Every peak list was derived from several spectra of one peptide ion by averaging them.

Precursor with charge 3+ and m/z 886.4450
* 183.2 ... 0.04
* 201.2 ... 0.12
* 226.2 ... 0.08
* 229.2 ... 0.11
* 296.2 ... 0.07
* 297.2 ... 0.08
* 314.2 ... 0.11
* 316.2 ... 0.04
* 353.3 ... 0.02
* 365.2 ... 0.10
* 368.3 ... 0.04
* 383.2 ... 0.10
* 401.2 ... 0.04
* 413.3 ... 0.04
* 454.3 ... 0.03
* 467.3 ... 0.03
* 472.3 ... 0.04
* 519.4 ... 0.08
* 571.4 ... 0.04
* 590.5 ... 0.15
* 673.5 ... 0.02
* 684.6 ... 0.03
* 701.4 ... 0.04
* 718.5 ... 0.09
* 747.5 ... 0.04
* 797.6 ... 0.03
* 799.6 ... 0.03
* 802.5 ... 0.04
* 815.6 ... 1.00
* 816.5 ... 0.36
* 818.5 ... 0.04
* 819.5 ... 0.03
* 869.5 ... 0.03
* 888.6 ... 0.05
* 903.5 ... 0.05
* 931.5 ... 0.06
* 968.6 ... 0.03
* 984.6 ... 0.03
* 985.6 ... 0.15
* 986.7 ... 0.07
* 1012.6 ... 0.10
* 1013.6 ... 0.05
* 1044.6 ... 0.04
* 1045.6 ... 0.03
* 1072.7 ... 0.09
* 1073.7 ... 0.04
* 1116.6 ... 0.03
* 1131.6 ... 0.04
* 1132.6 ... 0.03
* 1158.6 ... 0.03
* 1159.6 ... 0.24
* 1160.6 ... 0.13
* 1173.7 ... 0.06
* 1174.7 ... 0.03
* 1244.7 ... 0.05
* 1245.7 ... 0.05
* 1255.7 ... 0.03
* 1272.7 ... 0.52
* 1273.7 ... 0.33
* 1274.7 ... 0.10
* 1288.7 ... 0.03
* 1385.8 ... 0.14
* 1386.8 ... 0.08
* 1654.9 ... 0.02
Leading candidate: DLLEEFQHFLPDTSVAPQAVASSR (prob. 99%)
PTMs: none
Elemental formula: C118H181N31O39
Matched intensity: 76%
Interpreted peaks: 201.2 -> a2 | 229.2 -> b2 | 314.2 -> a3 | 519.4 -> y5 | 590.5 -> y6 | 701.4 -> y7-NH3 | 718.5 -> y7 | 747.5 -> b6 | 797.6 -> y8-H2O | 815.6 -> y8 | 816.5 -> y8 M+1 | 869.5 -> y9-NH3 | 968.6 -> y10-NH3 | 984.6 -> a8 | 985.6 -> y10 | 986.7 -> y10 M+1 | 1012.6 -> b8 | 1013.6 -> b8 M+1 | 1072.7 -> y11 | 1073.7 -> y11 M+1 | 1131.6 -> a9 | 1158.6 -> y21^2 | 1159.6 -> b9 | 1160.6 -> b9 M+1 | 1173.7 -> y12 | 1174.7 -> y12 M+1 | 1244.7 -> a10 | 1255.7 -> b10-NH3 | 1272.7 -> b10 | 1273.7 -> b10 M+1 | 1288.7 -> y13 | 1385.8 -> y14 | 1386.8 -> y14 M+1 | 1654.9 -> b14-H2O

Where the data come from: The sample under study is from Zea mays. The experiment used HCD for fragmentation. The fragment scans are low resolution (about ±0.5 m/z).